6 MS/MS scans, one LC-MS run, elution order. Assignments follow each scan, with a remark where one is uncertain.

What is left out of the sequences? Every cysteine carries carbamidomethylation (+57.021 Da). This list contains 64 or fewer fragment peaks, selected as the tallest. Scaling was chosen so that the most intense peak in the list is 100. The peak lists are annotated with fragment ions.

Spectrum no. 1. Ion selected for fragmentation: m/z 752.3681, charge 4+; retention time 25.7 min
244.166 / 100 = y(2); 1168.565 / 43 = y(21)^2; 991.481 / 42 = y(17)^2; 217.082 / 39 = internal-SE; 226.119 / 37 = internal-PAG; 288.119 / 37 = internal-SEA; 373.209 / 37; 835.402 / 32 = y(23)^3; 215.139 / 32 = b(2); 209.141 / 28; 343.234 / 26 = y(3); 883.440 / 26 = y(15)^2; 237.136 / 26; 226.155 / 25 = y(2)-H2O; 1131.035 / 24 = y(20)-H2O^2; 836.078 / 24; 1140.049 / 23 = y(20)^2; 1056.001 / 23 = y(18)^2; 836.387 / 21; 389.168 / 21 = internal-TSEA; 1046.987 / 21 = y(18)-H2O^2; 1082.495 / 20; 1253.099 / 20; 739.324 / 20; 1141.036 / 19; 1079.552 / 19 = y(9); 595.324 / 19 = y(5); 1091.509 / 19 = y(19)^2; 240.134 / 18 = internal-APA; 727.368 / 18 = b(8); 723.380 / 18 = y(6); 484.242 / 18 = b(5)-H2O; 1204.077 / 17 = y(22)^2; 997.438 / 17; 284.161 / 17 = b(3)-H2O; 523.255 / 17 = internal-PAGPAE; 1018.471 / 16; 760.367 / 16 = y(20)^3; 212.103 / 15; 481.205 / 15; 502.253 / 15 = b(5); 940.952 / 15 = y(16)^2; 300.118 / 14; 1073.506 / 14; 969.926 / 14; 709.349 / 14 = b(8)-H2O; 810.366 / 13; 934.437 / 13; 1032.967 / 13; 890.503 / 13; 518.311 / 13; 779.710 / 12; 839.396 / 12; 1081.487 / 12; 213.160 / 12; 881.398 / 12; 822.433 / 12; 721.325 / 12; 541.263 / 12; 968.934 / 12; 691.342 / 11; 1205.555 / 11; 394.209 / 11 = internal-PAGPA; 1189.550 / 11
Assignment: LTSEAPAGPAETDAQETEKEQVQHDVPK picked at isotope +1
Confidence: very strong, 99%
Modified residues: none
Share of listed intensity explained: 60%

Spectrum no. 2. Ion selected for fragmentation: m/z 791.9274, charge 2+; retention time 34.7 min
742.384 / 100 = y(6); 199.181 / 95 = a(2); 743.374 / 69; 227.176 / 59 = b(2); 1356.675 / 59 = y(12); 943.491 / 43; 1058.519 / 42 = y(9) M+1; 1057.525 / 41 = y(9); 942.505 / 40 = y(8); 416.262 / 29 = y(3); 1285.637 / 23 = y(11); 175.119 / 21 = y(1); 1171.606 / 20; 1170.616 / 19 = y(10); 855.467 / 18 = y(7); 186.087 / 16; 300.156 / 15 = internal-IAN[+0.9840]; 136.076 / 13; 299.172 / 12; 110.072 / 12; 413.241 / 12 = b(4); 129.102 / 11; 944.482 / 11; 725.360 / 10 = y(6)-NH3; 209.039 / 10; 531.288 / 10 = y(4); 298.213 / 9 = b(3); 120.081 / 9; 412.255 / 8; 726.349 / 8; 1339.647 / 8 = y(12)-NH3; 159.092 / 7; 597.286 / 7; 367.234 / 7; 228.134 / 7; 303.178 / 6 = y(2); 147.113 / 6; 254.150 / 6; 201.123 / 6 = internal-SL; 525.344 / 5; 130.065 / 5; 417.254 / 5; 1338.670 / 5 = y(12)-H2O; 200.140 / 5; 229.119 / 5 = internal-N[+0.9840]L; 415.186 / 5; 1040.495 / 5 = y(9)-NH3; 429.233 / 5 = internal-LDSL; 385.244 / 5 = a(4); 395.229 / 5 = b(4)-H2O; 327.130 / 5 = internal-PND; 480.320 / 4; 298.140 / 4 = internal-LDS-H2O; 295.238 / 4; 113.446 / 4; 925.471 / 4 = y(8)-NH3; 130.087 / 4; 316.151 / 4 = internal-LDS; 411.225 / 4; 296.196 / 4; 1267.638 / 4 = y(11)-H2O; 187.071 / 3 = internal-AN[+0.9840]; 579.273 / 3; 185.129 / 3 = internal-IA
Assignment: IIAN[+0.9840]LDSLPNDLQR
Confidence: strong, 85%
Alternative assignments: something else [very weak, 15%]
Modified residues: deamidation on N4
Share of listed intensity explained: 67%

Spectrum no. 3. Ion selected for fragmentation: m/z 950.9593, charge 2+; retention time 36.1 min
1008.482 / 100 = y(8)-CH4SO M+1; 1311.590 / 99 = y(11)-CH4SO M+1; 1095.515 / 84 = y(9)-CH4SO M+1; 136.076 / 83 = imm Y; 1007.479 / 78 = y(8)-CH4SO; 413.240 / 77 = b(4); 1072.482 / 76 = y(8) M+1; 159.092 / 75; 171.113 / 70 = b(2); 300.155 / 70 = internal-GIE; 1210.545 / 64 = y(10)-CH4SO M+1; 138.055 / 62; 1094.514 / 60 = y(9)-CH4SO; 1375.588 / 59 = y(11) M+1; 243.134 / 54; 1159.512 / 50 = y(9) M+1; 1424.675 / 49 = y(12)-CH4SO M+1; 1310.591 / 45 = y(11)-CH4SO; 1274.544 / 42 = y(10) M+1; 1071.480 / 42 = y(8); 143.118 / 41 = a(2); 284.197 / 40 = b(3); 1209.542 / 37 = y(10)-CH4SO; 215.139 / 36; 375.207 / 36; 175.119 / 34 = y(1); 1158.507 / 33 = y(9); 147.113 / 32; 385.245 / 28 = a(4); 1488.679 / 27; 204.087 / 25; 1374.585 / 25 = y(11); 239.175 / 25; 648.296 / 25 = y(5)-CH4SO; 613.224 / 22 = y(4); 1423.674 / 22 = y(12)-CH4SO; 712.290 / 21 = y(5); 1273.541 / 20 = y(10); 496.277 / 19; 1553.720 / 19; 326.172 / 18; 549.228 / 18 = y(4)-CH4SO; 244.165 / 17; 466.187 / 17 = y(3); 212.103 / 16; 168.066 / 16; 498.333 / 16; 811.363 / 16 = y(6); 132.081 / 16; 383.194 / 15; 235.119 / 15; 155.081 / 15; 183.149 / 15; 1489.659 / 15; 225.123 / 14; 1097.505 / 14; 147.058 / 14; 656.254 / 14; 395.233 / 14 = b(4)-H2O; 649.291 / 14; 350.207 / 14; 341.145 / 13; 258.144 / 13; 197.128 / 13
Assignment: IGIELTDSPYVVM[+15.9949]CMR picked at isotope +1
Confidence: strong, 95%
Alternative assignments: IGIELTDSPYVVMCM[+15.9949]R picked at isotope +1 [very weak, 5%]
Modified residues: oxidation on M13
Share of listed intensity explained: 69%

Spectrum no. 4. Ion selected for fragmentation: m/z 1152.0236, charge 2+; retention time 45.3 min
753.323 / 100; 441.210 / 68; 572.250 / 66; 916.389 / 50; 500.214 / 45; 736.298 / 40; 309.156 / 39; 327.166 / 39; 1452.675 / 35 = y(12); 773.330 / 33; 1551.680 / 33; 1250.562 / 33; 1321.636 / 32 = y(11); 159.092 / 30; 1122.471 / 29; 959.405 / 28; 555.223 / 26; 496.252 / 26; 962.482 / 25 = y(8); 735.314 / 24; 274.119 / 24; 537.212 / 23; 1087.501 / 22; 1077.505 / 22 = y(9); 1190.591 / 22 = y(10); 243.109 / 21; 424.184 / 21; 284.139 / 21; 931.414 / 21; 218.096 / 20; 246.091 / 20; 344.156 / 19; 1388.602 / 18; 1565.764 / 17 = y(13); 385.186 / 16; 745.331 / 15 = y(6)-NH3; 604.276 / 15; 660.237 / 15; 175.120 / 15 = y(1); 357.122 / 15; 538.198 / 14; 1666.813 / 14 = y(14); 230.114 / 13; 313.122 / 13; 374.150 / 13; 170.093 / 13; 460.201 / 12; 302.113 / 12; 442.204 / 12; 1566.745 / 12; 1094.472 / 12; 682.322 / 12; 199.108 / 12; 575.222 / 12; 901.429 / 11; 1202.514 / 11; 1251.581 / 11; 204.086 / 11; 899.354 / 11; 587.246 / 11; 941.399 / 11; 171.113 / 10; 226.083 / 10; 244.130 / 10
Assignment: YENETTLMMLDSIQ[+0.9840]ESLER
Confidence: moderate, 70%
Alternative assignments: something else [very weak, 30%]

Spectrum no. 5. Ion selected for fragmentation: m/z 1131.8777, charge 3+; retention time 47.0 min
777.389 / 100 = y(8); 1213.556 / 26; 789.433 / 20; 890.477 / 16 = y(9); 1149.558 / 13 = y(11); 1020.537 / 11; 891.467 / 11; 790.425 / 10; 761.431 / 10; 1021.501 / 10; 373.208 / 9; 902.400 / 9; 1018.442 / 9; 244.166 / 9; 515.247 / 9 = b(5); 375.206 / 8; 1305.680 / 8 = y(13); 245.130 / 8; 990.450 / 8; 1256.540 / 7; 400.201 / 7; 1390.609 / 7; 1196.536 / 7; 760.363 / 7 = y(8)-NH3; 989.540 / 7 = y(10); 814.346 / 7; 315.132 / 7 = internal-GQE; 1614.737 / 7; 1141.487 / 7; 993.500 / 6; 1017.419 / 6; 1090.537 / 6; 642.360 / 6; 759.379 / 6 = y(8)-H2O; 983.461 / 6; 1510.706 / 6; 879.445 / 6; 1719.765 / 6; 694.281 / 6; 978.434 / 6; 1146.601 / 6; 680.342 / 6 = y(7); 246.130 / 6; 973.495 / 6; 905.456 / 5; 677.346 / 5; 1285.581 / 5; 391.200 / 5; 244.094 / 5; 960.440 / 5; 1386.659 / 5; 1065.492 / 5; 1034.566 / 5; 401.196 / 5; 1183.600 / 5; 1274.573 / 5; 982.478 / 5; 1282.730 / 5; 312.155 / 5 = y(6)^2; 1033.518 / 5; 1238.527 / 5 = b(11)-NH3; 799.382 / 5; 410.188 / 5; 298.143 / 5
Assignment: SLGQEPDFFYAM[+15.9949]NLLENTGVCVIPGSGFGQK picked at isotope +2
Confidence: moderate, 75%
Alternative assignments: something else [very weak, 25%]

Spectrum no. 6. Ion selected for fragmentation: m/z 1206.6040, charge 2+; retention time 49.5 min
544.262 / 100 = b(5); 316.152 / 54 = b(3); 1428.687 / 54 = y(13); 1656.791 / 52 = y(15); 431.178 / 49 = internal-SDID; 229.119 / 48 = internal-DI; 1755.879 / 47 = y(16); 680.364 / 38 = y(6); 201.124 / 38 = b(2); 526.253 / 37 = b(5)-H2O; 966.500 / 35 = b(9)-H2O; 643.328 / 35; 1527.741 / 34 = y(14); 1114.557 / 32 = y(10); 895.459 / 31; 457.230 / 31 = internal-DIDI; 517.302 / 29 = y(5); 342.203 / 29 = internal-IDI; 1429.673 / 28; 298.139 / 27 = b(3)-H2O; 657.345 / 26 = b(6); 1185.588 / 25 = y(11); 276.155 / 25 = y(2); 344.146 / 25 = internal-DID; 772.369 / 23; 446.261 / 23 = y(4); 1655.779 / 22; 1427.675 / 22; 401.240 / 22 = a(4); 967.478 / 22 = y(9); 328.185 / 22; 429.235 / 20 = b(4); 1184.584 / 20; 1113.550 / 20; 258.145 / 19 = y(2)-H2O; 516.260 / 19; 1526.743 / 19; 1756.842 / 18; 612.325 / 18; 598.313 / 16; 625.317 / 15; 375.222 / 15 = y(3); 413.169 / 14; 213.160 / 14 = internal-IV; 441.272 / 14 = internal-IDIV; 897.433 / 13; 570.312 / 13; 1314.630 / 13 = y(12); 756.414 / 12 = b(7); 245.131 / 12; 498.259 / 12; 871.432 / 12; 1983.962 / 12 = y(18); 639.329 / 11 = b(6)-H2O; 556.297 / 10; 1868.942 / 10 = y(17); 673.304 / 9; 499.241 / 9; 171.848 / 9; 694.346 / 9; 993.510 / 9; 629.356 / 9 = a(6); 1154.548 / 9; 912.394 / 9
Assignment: LSDIDIVEVNEAFASQ[+0.9840]YAAVEK
Confidence: very weak, 25%
Alternative assignments: LSDIDIVEVN[+0.9840]EAFASQYAAVEK [very weak, 15%]; something else [weak, 60%]

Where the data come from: Species of origin: Trichuris suis. The sample was digested using trypsin. Instrument | Q Exactive.